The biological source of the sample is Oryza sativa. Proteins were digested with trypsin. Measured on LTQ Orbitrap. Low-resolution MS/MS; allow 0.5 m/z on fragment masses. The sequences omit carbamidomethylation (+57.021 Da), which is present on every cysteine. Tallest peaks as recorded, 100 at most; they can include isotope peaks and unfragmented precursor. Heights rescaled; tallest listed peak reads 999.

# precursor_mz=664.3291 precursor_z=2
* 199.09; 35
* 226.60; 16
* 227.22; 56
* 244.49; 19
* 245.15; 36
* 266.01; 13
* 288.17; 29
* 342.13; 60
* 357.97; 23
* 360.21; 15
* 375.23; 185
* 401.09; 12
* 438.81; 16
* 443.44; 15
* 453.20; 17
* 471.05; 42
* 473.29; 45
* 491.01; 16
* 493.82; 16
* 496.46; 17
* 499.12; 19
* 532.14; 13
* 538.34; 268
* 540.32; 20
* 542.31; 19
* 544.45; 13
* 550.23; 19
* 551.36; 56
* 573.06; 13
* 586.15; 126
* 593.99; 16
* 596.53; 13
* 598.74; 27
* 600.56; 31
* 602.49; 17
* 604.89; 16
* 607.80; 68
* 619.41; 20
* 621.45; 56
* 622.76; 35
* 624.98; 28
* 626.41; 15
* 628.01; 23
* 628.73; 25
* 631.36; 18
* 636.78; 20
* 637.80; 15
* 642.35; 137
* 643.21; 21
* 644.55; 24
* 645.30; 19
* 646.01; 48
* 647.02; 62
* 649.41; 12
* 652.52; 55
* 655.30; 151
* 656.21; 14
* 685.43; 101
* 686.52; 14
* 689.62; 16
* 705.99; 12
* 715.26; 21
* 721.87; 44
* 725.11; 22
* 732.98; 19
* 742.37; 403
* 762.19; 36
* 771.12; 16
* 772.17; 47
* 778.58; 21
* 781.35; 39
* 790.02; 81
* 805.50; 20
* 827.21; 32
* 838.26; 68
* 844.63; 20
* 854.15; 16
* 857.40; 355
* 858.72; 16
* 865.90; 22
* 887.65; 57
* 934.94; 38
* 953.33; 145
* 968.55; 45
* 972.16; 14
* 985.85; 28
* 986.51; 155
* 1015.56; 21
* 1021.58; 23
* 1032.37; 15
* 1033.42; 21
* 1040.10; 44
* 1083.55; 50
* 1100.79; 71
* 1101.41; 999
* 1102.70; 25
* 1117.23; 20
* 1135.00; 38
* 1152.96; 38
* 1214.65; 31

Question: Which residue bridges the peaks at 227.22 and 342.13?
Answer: For a gap of 114.91, the match is aspartate (D), with residue mass 115.03.

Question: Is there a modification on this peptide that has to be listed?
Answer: No, there is none to report.

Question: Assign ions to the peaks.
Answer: 288.17 y2 +IR, 375.23 y3 +S, 538.34 y4 +Y, 685.43 y5 +F, 742.37 y6 +G, 857.40 y7 +D, 986.51 y8 +E, 1101.41 y9 +D, 551.36 y9^2+, 1214.65 y10 +L, 607.80 y10^2+, 227.22 b2 +LL, 342.13 b3 +D, 586.15 b5 +ED, 953.33 b8 +GFY, 968.55 y8-H2O, 1083.55 y9-H2O, 199.09 a2, 655.30 precursor-H2O^2+, 686.52 y5 isotope

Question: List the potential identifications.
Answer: LLDEDGFYSIR - near certain